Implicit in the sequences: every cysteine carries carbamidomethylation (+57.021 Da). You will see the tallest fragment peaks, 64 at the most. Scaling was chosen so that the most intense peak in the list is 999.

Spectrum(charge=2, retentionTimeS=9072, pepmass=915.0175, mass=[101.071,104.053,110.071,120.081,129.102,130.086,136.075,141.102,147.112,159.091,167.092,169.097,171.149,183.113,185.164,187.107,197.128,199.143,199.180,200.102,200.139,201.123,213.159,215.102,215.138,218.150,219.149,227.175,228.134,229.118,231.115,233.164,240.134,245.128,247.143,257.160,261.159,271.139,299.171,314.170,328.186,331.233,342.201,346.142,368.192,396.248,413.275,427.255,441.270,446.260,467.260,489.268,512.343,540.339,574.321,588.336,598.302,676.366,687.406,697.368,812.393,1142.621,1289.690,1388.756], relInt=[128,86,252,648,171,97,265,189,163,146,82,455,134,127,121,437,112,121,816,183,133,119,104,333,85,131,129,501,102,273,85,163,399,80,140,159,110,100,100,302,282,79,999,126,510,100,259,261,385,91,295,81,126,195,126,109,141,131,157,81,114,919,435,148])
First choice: LLDVVFPAAQVMVDIAK 99%
PTMs: none | Chemical formula: C85H141N19O23S | Precursor mass error: +2.0 ppm | Intensity explained: 84% | Cleavages seen: 10 of 16 | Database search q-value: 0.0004 | Neutral mass: 1828.020 Da
Explained peaks:
imm. Q 101.071
imm. M 104.053
imm. F 120.081
y1-H2O 129.102
y1-NH3 130.086
internal PA-CO 141.102
y1 147.112
internal PA 169.097
internal VV-CO 171.149
internal DV-CO 187.107
internal VV 199.143
a2 199.180
internal AQ 200.102
y2-H2O 200.139
y2-NH3 201.123
internal DV 215.102
y2 218.150
internal VF-CO 219.149
b2 227.175
internal QV 228.134
internal LD 229.118
internal VM 231.115
internal PAA 240.134
internal FP 245.128
internal VF 247.143
internal AAQ 271.139
internal AQV 299.171
internal DVV 314.170
internal LDV 328.186
y3 331.233
b3 342.201
internal MVD 346.142
internal PAAQ 368.192
a4 413.275
internal LDVV 427.255
b4 441.270
y4 446.260
internal PAAQV 467.260
a5 512.343
b5 540.339
internal PAAQVM 598.302
y6 676.366
b6 687.406
y11 1142.621
y12 1289.690
y13 1388.756

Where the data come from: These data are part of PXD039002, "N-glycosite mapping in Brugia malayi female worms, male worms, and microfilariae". Organism(s): Brugia malayi. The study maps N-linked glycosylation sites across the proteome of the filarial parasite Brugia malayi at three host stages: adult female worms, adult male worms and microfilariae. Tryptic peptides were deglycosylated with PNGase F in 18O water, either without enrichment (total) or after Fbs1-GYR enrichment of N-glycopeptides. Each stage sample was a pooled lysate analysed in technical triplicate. The sample: material: microfilariae; time: microfilariae; treatment: PNGase F deglycosylation in 18O water; extract: total tryptic peptides (no enrichment). Digest: trypsin. These are HCD spectra acquired on Q Exactive.